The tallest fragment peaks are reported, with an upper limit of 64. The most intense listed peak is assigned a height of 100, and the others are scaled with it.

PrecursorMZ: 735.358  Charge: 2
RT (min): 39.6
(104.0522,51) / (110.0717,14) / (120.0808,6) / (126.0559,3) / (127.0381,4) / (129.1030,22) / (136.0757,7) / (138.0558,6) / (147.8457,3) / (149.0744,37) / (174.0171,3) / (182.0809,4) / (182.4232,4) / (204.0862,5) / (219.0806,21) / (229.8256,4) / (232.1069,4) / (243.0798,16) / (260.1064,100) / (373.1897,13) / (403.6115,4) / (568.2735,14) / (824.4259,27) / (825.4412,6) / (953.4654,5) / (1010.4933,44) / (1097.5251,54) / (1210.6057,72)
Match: MQLSGEGAKTREY (0.99)
Modifications: none
Molecular formula: C61H100N18O22S
Calculated monoisotopic mass: 1468.6980 Da
From protein: Mitochondrial 2-oxoglutarate/malate carrier protein (SLC25A11, Q02978)
Position in protein: 49-61
Species: Homo sapiens
Neutral mass: 1468.701 Da
Explained peaks: {"y1": 182.0809, "y4": 568.2735, "y7": 824.4259, "y8": 953.4654, "y9": 1010.4933, "y10": 1097.5251, "y11": 1210.6057, "b2": 260.1064, "b3": 373.1897, "b2-NH3": 243.0798, "imm M": 104.0522, "imm Y": 136.0757}

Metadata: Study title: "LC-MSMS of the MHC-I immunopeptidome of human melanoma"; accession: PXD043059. The sample was prepared from Homo sapiens. The sample: extract: MHC class I immunoprecipitated peptides. Peptides analyzed as is, no protease digest. Acquired on orbitrap.